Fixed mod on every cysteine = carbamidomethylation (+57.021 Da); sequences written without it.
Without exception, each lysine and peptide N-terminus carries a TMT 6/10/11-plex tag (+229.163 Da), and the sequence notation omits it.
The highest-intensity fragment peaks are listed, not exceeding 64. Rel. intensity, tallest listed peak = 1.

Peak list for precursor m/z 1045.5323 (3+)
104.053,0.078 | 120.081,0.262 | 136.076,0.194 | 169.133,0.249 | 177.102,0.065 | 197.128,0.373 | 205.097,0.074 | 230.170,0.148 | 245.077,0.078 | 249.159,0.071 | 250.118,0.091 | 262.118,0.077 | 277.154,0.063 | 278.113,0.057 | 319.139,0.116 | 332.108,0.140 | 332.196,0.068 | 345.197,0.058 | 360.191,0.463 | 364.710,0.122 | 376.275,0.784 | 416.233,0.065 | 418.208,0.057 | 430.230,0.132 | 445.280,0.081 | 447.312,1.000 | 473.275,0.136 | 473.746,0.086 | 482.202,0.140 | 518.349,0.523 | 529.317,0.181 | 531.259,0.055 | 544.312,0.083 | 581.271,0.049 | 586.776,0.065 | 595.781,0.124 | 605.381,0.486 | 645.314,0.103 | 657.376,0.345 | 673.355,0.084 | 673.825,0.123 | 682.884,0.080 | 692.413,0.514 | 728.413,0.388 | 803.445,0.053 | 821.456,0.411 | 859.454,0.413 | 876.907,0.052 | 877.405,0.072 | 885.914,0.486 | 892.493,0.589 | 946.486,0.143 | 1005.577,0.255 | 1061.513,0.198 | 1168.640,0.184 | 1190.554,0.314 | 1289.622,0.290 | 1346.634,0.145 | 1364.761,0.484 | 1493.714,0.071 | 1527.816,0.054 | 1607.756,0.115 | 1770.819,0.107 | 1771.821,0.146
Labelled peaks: 376.275: y1 +K | 447.312: y2 +A | 518.349: y3 +A | 605.381: y4 +S | 692.413: y5 +S | 821.456: y6 +E | 892.493: y7 +A | 1005.577: y8 +L | 1168.640: y9 +Y | 1364.761: y11 +PV | 682.884: y11^2+ | 1527.816: y12 +Y | 345.197: b1 +D | 416.233: b2 +A | 529.317: b3 +L | 657.376: b4 +Q | 728.413: b5 +A | 859.454: b6 +M | 946.486: b7 +S | 1061.513: b8 +D | 1190.554: b9 +E | 1289.622: b10 +V | 1346.634: b11 +G | 1493.714: b12 +F | 1607.756: b13 +N | 1770.819: b14 +Y | 803.445: y6-H2O | 169.133: int(PV-CO) | 177.102: int(GF-CO) | 197.128: int(PV) | 205.097: int(GF) | 245.077: int(DE) | 249.159: int(YL-CO) | 250.118: int(NY-CO) | 262.118: int(FN) | 277.154: int(YL) | 278.113: int(NY) | 319.139: int(GFN) | 332.108: int(SDE) | 360.191: int(YPV) | 418.208: int(VGFN) | 473.275: int(PVYL) | 482.202: int(GFNY) | 544.312: int(PVYLA) | 673.355: int(PVYLAE) | 104.053: immonium M | 120.081: immonium F | 136.076: immonium Y | 230.170: cleaved tag | 1771.821: b14 isotope
Leading candidate: DALQAMSDEVGFNYPVYLAESSAAK
Confidence: very strong, 99%
Modifications: only the fixed ones
Formula: C134[13C]8H218N30[15N]2O45S
Intensity explained: 88%
Cleavages seen: 23 of 24
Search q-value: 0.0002
Source protein: TlpA family protein disulfide reductase (DQK91_07265, A0A6P1ZIT4)
Measured neutral mass: 3133.575 Da

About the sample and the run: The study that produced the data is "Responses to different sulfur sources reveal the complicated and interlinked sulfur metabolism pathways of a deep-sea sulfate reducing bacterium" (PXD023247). Sample origin: Oceanidesulfovibrio marinus. The proteins had been digested by trypsin. Measured on Q Exactive Plus (HCD).